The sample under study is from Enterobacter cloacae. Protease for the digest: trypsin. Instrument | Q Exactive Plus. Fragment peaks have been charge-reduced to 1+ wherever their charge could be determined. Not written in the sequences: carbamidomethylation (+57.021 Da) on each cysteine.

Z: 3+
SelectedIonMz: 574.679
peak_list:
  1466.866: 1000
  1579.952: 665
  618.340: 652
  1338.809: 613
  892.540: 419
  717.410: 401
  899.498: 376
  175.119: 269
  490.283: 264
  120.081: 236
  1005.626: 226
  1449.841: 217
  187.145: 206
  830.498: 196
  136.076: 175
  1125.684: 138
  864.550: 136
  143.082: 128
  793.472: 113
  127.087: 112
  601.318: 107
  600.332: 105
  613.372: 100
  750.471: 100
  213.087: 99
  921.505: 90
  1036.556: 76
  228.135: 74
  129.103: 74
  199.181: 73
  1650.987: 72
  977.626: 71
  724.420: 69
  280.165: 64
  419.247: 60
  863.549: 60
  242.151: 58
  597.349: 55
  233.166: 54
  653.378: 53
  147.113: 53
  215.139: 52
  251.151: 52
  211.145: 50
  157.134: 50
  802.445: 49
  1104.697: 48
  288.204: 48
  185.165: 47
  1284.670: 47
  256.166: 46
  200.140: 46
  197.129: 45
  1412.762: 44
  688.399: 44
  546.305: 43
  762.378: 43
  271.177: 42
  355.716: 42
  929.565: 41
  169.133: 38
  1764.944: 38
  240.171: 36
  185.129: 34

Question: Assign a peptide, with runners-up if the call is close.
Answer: AALQGRPVVLVQAMLR, probability 99%

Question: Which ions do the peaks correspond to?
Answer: b2 = 143.082, internal AL-CO = 157.134, internal PV-CO = 169.133, y1 = 175.119, internal AL = 185.129, internal PV = 197.129, internal VQ-CO = 200.140, internal VQ = 228.135, internal LQ = 242.151, b3 = 256.166, y2-NH3 = 271.177, y2 = 288.204, y3 = 419.247, y4 = 490.283, b6 = 597.349, y5-NH3 = 601.318, y5 = 618.340, y6 = 717.410, b8 = 793.472, y7 = 830.498, a9 = 864.550, b9 = 892.540, y8 = 929.565, a10 = 977.626, b10 = 1005.626, b11 = 1104.697, y10 = 1125.684, y12 = 1338.809, y13-NH3 = 1449.841, y13 = 1466.866, y14 = 1579.952, y15 = 1650.987

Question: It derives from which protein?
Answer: CTP synthase (glutamine hydrolyzing) (HWQ14_18560, A0A7H8UIG3), residues 216 to 231.